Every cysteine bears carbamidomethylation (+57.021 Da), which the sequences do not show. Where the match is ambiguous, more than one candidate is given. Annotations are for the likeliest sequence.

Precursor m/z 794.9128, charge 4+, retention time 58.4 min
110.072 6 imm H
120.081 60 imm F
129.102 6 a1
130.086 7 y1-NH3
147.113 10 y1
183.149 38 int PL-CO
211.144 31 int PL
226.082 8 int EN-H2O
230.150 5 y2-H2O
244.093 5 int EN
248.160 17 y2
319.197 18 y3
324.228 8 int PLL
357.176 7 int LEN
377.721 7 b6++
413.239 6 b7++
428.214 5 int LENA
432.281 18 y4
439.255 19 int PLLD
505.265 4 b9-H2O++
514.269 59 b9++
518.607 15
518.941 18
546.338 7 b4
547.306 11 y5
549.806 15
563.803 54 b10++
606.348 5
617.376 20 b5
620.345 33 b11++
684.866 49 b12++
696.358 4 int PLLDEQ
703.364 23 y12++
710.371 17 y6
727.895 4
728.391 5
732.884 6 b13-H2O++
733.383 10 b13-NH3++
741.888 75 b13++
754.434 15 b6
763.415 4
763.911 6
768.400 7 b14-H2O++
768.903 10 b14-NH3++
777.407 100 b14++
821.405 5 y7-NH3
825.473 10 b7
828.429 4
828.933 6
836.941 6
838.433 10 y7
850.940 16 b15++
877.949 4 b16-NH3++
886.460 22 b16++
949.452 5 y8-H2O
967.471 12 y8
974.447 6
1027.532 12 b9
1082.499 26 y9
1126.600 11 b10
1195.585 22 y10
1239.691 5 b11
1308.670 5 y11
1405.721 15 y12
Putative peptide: [+43.0058]-LIYLAHASDVLENAFAPLLDEQYDLATK, confident, 99%
Modifications: carbamylation on the N-terminus | Error: +4.5 ppm | Cleavages seen: 23 of 27 | Protein match: Golgi phosphoprotein 3 (GOLPH3, Q9H4A6) | Location: 239-266 | Organism: Homo sapiens | Measured neutral mass: 3175.622 Da | Order not fixed by the main ion series: L1-L4, S8-D9

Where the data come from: The sample originates from Homo sapiens. Peptides were fragmented with HCD.